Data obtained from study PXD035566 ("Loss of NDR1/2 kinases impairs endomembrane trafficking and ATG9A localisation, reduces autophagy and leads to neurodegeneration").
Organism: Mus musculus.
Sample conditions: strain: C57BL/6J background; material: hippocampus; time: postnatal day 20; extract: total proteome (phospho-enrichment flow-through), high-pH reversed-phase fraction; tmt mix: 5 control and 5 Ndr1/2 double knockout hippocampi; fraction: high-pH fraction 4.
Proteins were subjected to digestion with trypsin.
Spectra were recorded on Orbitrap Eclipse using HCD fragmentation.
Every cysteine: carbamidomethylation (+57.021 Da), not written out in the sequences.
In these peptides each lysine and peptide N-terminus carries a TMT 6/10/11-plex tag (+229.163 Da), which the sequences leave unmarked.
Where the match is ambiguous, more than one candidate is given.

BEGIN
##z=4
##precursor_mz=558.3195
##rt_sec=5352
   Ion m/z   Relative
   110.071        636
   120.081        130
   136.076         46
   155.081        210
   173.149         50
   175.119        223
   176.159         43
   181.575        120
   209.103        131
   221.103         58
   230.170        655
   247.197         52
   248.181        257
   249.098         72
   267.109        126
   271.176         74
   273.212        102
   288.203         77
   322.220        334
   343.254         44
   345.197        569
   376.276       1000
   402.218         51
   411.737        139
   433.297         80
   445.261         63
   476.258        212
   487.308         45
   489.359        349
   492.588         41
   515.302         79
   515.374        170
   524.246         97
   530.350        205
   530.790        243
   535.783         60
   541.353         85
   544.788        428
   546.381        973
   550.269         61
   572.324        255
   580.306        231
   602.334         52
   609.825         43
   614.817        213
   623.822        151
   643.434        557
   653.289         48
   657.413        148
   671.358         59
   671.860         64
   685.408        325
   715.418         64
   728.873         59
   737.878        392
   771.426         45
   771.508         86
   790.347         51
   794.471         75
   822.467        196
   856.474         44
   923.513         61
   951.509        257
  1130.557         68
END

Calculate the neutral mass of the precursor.
Take the m/z, subtract 1.00728, multiply what remains by 4, and you get 2229.249 Da.

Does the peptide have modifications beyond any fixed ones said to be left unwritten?
Yes: deamidation on N1.

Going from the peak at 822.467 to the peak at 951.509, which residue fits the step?
Subtraction gives 129.042, which matches the residue mass of glutamate (E) (129.043).

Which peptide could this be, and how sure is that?
N[Deamidated]GIGIHEHASIDLPGIK
Confidence: 0.99

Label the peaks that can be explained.
376.276	y1
489.359	y2
546.381	y3
643.434	y4
322.220	y4++
345.197	b1
402.218	b2
515.302	b3
572.324	b4
685.408	b5
822.467	b6
411.737	b6++
951.509	b7
476.258	b7++
544.788	b8++
580.306	b9++
623.822	b10++
737.878	b12++
535.783	b8-H2O++
614.817	b10-H2O++
671.358	b11-H2O++
728.873	b12-H2O++
487.308	a3
657.413	a5
794.471	a6
923.513	a7
155.081	int PG
209.103	int HA
249.098	int HE-H2O
267.109	int HE
110.071	H immonium
230.170	whole tag
671.860	b11-H2O++ 13C

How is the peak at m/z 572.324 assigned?
At m/z 572.324 the ion is b4, which denotes the first 4 residues (NGIG), charge 1+.